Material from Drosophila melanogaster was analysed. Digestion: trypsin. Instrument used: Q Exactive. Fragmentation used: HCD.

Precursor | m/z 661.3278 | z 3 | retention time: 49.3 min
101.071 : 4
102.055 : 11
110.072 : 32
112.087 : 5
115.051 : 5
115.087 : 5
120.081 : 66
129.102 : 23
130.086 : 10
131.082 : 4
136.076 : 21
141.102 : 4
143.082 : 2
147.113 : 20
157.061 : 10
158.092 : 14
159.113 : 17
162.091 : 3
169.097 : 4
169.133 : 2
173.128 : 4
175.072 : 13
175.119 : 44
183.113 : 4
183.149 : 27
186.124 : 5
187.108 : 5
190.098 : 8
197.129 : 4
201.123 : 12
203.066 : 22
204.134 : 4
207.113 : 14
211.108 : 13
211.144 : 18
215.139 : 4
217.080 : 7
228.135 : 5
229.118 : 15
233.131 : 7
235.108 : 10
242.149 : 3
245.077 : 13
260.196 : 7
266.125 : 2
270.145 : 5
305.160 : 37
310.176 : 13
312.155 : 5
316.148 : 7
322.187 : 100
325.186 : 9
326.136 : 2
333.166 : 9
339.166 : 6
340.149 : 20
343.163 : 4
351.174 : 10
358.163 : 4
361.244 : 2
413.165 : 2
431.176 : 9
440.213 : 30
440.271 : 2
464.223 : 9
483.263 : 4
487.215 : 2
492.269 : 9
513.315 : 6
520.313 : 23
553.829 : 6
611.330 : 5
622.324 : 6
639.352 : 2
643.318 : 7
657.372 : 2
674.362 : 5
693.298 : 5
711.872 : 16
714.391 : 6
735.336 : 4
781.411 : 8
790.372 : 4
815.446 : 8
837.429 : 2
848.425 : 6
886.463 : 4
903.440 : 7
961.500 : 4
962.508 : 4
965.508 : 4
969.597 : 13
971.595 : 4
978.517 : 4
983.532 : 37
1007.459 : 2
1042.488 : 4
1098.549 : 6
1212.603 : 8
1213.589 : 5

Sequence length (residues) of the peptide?
18 residues long.

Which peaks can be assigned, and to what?
y1 +K: 147.11
y2 +Y: 310.18
y4 +PI: 520.31
y5 +H: 657.37
y6 +G: 714.39
y7 +T: 815.45
y9 +PA: 983.53
y9++: 492.27
y10 +D: 1098.55
y11 +N: 1212.60
y13++ +PL: 711.87
b2 +SD: 203.07
b3 +L: 316.15
b4 +D: 431.18
y1-H2O: 129.10
y1-NH3: 130.09
y9-H2O++: 483.26
b4-H2O: 413.17
a2: 175.07
int. PAT: 270.15
int. PLN: 325.19
int. LDE-H2O: 340.15
int. LND: 343.16
int. LDE: 358.16
int. PLND: 440.21
int. PATGH: 464.22
E immonium: 102.06
H immonium: 110.07
Y immonium: 136.08

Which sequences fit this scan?
1. SDLDEPLNDPATGHPIYK: strong

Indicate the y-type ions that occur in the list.
y1, y2, y4, y5, y6, y7, y9, y10, y11 and y13.

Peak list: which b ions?
b2, b3 and b4.

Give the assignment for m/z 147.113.
The signal at m/z 147.113 corresponds to y1, namely the last residue (K), charge 1+.

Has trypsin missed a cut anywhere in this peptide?
None were missed.